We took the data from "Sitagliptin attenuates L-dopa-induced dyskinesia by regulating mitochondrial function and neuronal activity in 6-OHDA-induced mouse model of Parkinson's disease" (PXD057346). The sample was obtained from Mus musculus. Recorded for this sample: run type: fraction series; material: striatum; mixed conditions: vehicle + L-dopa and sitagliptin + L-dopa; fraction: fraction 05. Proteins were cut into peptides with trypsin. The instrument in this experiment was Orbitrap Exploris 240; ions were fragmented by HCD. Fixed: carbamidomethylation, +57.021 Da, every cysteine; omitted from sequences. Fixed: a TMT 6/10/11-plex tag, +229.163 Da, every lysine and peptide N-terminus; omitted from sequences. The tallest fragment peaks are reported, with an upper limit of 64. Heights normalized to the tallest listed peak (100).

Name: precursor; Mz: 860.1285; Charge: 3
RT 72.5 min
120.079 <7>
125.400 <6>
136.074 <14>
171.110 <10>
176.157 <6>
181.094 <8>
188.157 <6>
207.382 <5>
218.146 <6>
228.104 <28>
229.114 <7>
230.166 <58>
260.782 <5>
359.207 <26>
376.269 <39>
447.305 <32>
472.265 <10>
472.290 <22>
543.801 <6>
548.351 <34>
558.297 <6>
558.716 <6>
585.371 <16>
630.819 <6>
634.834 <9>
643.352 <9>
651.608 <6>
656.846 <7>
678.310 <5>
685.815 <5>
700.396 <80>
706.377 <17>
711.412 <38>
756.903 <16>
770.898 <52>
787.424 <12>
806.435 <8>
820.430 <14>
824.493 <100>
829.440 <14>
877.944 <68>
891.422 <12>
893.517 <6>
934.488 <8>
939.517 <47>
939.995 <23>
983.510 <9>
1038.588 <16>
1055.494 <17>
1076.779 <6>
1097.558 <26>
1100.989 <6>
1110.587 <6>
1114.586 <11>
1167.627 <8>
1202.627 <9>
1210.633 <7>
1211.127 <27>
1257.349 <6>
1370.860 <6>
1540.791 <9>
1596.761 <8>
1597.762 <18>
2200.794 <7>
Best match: EILDSRGNPTVEVDLYTAK [0.99]
Modified residues: only the fixed ones; Elemental formula: C108[13C]8H190N26[15N]2O37; Bonds covered: 16 of 18; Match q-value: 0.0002; Protein: Gamma-enolase (Eno2, P17183); Residues: 10-28; Observed mass: 2577.364 Da; Order taken from the database: G7-N8, P9-T10
Annotation:
m/z 136.07: imm Y
m/z 229.11: internal-LD
m/z 230.17: cleaved tag
m/z 359.21: b1
m/z 376.27: y1
m/z 447.31: y2
m/z 472.27: b6++
m/z 472.29: b2
m/z 548.35: y3
m/z 585.37: b3
m/z 656.85: b10++
m/z 700.40: b4
m/z 706.38: b11++
m/z 711.41: y4
m/z 770.90: b12++
m/z 787.42: b5
m/z 820.43: b13++
m/z 824.49: y5
m/z 877.94: b14++
m/z 934.49: b15++
m/z 939.52: y6
m/z 940.00: y15++
m/z 1038.59: y7
m/z 1097.56: b8-NH3
m/z 1110.59: y18++
m/z 1114.59: b8
m/z 1167.63: y8
m/z 1540.79: b12